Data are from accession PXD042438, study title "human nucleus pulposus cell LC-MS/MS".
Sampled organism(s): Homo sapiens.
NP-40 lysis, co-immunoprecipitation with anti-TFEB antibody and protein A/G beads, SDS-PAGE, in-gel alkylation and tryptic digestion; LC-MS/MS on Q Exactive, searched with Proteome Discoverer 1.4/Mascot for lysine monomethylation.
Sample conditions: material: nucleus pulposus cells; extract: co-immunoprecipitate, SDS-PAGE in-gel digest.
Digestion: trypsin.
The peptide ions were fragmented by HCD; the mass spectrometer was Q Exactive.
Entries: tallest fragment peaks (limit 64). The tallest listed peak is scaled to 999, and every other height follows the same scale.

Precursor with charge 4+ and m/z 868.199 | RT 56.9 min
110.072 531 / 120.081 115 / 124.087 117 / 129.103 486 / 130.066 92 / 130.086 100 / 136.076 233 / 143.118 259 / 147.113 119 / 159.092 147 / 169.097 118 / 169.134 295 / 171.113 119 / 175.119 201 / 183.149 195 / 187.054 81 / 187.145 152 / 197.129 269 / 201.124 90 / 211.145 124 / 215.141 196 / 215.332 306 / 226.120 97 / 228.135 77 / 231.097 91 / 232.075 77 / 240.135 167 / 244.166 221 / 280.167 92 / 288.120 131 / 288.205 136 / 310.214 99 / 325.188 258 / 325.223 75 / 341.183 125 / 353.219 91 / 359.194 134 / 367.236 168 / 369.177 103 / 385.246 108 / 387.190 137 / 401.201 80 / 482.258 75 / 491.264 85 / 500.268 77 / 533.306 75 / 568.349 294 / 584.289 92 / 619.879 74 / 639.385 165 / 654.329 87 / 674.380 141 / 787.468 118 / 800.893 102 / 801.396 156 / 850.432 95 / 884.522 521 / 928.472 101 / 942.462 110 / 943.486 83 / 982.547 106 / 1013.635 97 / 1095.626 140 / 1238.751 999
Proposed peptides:
* GC(pam)PAALPLSNLYETLGVVGSTTTQLYTDRTEK (tentative, 40%)
* other (tentative, 60%)
Neutral mass: 3468.767 Da
Assignments: 129.103 [y1-H2O], 136.076 [immonium Y], 801.396 [y14++ isotope], 359.194 [y3-H2O], 147.113 [y1], 800.893 [y14++], 928.472 [y17++], 130.086 [y1-NH3], 850.432 [y15++], 130.066 [y2-NH3++], 584.289 [b6], 232.075 [b2], 533.306 [y4]